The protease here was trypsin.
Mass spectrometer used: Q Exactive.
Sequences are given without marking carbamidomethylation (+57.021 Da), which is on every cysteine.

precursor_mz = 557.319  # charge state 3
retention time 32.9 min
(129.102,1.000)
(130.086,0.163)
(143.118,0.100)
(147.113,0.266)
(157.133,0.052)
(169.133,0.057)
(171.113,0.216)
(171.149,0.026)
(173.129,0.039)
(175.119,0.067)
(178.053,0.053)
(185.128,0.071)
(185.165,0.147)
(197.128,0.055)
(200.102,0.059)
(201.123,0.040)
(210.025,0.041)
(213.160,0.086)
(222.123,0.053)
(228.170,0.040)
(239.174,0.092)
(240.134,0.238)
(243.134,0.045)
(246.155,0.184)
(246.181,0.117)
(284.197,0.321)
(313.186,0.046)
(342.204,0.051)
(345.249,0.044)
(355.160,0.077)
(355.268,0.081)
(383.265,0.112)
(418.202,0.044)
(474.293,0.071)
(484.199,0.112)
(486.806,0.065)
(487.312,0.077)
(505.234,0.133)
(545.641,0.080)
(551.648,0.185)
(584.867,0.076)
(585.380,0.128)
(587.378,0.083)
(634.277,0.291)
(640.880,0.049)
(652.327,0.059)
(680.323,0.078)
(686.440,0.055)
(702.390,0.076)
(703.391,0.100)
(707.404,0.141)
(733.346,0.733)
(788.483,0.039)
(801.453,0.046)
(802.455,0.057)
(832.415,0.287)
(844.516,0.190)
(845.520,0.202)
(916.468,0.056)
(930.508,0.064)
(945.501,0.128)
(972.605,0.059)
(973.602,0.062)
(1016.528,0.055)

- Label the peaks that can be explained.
  y1-H2O (129.10), y1-NH3 (130.09), y1 (147.11), y3(2+) (173.13), y2-H2O (228.17), b2-H2O (240.13), y2 (246.18), internal VIE (342.20), y3 (345.25), b3-H2O (355.16), y4 (474.29), b4-H2O (484.20), y9(2+) (486.81), prec-NH3(3+) (551.65), y11(2+) (584.87), y5 (587.38), y12-NH3(2+) (640.88), b6-H2O (680.32), y6 (686.44), y8 (844.52), y8 13C (845.52), y9 (972.61), y9 13C (973.60)

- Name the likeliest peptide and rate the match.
  1) EKDEPVKGTVIEVVK - very strong, 99%
Probable second peptide in the scan: VALVVESGDAR [z=2] - b2 (171.11), y1 (175.12), y2 (246.16), b3 (284.20), b4 (383.27), y4 (418.20), y5 (505.23), y6 (634.28), y7 (733.35), y8 (832.42), y9 (945.50)